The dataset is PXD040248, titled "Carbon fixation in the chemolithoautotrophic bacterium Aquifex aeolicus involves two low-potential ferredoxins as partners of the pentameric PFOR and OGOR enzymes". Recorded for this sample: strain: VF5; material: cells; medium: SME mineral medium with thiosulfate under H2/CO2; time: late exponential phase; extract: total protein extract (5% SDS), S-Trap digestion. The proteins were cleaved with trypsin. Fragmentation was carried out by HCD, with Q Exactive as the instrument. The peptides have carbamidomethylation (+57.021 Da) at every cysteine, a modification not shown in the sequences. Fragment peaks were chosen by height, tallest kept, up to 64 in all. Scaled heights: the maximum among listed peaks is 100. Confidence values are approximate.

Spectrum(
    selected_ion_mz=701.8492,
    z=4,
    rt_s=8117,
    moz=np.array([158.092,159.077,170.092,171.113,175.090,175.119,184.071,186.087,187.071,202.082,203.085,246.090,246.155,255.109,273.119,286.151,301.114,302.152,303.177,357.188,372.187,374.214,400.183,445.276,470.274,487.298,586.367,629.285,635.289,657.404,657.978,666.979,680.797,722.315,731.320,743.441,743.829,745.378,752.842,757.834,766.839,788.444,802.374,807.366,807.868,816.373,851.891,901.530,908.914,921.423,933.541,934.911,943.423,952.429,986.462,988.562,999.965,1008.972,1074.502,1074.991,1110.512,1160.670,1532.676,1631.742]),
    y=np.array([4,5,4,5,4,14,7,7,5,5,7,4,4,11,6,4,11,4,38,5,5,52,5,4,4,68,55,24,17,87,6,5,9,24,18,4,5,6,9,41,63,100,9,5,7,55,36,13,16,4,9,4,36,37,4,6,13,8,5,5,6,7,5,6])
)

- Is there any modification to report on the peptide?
  No, there is none to report.

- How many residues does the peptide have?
  The peptide has 28 residues.

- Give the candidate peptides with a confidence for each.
  DANVGIHAHNDSETAVANSLMAVLAGAR
Confidence: secure

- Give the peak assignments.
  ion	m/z
y(1)-NH3	158.092
a(2)	159.077
internal GI	171.113
internal MA-CO	175.090
y(1)	175.119
internal NS-H2O	184.071
internal AN	186.087
b(2)	187.071
internal NS	202.082
internal MA	203.085
y(2)	246.155
a(3)	273.119
y(3)-NH3	286.151
b(3)	301.114
internal MAV	302.152
y(3)	303.177
y(4)-NH3	357.188
a(4)	372.187
y(4)	374.214
b(4)	400.183
y(5)-NH3	470.274
y(5)	487.298
y(6)	586.367
b(19)^3	635.289
y(7)	657.404
b(13)^2	680.797
b(14)-H2O^2	722.315
b(14)^2	731.320
b(15)-H2O^2	757.834
b(15)^2	766.839
y(8)	788.444
b(16)-H2O^2	807.366
b(16)-H2O^2 13C	807.868
b(16)^2	816.373
b(17)^2	851.891
y(9)	901.530
b(18)^2	908.914
b(19)-H2O^2	943.423
b(19)^2	952.429
y(10)	988.562
b(20)-H2O^2	999.965
b(20)^2	1008.972
b(15)	1532.676
b(16)	1631.742

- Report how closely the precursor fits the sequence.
  The m/z calculates to 701.8491, so the error is +0.2 ppm.